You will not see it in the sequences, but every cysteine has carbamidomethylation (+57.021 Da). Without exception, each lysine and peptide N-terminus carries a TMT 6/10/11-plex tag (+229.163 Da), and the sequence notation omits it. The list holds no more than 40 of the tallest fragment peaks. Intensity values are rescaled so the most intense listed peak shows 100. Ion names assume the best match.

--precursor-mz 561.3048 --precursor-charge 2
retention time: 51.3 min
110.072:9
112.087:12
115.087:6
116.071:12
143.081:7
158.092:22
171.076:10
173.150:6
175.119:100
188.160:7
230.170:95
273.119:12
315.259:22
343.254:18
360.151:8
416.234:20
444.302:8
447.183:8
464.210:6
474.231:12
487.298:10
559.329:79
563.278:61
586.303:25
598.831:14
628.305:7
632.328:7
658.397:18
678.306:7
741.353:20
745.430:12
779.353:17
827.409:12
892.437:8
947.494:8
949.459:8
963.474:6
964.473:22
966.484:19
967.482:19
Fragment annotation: y1 at 175.12, y4 at 464.21, y5 at 563.28, y6 at 678.31, y7 at 779.35, b1 at 343.25, b2 at 444.30, b3 at 559.33, b4 at 658.40, b5 at 745.43, b7 at 947.49, y1-NH3 at 158.09, y2-NH3 at 273.12, y3-NH3 at 360.15, y4-NH3 at 447.18, a1 at 315.26, imm R-NH3 at 112.09, intact tag at 230.17
Match: ITDVSSDR (confidence 0.99)
Calculated mass: 1120.5927 Da
Source protein: Titin (Ttn, A2ASS6)
Position in protein: 20094-20101
Protein's organism: Mus musculus
Measured neutral mass: 1120.595 Da

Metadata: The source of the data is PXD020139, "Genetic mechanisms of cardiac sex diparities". Organism(s): Mus musculus. Sample conditions: material: heart; mixed conditions: sexes and strains or genotypes in one TMT set; fraction: 3. Protein digestion was performed with trypsin. Mass spectrometer Q Exactive HF, fragmentation HCD.